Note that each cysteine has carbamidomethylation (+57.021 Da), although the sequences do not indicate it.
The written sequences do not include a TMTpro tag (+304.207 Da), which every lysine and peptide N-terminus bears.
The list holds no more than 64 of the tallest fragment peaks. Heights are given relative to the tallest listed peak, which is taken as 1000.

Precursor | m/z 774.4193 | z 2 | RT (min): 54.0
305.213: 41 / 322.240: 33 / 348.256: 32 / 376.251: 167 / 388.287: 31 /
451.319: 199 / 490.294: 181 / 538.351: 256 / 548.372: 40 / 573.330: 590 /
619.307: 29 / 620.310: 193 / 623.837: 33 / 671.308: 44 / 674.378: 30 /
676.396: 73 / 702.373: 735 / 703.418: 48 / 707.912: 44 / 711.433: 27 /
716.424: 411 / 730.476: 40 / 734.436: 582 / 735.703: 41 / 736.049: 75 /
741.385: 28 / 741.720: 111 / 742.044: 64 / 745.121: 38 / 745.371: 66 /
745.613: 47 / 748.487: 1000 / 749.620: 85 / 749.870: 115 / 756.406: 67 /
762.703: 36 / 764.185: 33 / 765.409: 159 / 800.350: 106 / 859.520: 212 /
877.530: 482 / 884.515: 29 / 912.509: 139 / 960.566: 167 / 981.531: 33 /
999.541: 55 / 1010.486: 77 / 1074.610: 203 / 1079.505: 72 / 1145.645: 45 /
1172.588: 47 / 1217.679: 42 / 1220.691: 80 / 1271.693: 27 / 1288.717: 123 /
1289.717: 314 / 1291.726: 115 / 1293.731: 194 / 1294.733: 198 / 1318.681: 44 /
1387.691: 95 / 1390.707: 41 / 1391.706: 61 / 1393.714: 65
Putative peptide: ANT(ph)EPISK
Conf.: 0.99
Explained intensity: 56%
Bond coverage: 6 of 7
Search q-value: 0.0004
Protein: Inactive tyrosine-protein kinase PEAK1 (Peak1, Q69Z38)
Fragment assignments: 305.21 is tag ion, 348.26 is a1, 376.25 is b1, 451.32 is y1, 490.29 is b2, 538.35 is y2, 573.33 is b3-H3PO4, 671.31 is b3, 702.37 is b4-H3PO4, 730.48 is y4-H2O, 748.49 is y4, 765.41 is parent-H2O 2+, 800.35 is b4, 859.52 is y5-H2O, 877.53 is y5, 912.51 is b6-H3PO4, 960.57 is y6-H3PO4, 999.54 is b7-H3PO4, 1010.49 is b6, 1074.61 is y7-H3PO4, 1079.51 is b7-H2O, 1172.59 is y7

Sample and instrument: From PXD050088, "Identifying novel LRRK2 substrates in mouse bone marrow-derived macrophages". Species: Mus musculus. Proteins were proteolysed with trypsin. Measured on Orbitrap Eclipse (CID).